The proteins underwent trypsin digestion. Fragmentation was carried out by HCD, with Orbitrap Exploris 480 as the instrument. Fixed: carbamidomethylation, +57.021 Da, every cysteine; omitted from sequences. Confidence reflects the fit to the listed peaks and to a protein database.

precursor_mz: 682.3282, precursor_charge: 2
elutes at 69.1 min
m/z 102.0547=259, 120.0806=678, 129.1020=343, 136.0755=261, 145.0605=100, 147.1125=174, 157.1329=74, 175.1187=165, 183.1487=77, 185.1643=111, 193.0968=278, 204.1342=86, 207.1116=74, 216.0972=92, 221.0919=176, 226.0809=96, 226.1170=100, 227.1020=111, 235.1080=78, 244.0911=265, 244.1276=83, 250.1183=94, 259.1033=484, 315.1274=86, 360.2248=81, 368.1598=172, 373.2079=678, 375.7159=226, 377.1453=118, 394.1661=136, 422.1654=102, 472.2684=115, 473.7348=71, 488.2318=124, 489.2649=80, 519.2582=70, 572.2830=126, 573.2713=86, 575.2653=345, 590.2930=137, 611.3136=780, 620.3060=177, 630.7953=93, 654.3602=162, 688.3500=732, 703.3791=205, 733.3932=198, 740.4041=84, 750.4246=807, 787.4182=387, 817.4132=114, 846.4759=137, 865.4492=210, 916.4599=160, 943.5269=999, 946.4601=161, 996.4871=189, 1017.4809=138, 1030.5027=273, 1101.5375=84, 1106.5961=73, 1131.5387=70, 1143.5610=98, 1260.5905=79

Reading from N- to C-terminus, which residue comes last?
Arginine (R)

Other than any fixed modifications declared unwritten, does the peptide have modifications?
No reportable modification.

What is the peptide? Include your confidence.
1) GYFMDPHEVLR: confident

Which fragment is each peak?
750.42	y6
120.08	imm. F
193.10	a2
136.08	imm. Y
102.05	imm. E
375.72	y6 2+
865.45	y7
733.39	y6-NH3
996.49	y8
221.09	b2
368.16	b3
175.12	y1
572.28	y9 2+
1143.56	y9
Probably co-isolated: DKFQAINEANEVLSDPEK [z=3] - y1 147.11, b2 244.13, y3 373.21, y4 488.23, b4 519.26, y5 575.27, b5 590.29, y6 688.35, b6 703.38, y7 787.42, b7 817.41, y8 916.46, b8 946.46, y9 1030.50, y10 1101.54, b10 1131.54, b11 1260.59